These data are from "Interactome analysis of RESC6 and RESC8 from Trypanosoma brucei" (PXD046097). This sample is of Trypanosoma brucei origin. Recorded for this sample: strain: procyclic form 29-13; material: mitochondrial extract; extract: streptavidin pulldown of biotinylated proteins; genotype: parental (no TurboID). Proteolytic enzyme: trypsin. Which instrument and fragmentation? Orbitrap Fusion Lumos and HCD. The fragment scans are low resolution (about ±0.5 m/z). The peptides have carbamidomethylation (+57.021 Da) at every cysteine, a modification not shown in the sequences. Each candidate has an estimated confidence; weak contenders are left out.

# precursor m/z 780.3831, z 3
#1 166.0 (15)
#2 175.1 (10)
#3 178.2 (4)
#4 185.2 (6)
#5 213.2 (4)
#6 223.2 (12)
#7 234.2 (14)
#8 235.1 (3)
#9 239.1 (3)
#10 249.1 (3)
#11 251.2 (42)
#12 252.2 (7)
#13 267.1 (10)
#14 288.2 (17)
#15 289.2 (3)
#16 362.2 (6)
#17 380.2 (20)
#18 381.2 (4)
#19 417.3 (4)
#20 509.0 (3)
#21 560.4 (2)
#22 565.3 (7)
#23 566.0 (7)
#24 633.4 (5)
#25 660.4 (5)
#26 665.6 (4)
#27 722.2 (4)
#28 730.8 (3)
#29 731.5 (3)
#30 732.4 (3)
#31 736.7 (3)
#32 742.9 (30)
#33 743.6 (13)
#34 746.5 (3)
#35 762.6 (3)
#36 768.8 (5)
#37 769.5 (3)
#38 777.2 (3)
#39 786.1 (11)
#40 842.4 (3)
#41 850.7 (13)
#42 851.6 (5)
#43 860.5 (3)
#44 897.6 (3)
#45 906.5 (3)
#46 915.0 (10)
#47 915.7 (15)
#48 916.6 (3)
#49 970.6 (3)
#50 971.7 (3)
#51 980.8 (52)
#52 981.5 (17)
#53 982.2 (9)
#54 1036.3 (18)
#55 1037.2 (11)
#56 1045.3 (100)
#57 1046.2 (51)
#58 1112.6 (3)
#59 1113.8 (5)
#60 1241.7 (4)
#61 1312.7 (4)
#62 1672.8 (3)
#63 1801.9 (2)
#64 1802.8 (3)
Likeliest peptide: LHEMEEQLAELRAENEELR
ID confidence: very strong, 99%
Mass error: +2.2 ppm
Intensity explained: 64%
Bonds covered: 14 of 18
Neutral mass: 2338.127 Da
Peak assignments: 175.1 y1, 223.2 a2, 234.2 b2-NH3, 251.2 b2, 288.2 y2, 362.2 b3-H2O, 380.2 b3, 381.2 b3 iso1, 417.3 y3, 509.0 y8 2+, 565.3 y9 2+, 660.4 y5, 665.6 y11 2+, 731.5 b12-H2O 2+, 742.9 y18 3+, 769.5 b6, 786.1 y13 2+, 842.4 y7-H2O, 850.7 y14 2+, 860.5 y7, 915.0 y15 2+, 971.7 y16-H2O 2+, 980.8 y16 2+, 1036.3 y17-H2O 2+ or y17-NH3 2+, 1045.3 y17 2+, 1112.6 y9-NH3, 1113.8 y18 2+, 1241.7 y10-NH3, 1312.7 y11-NH3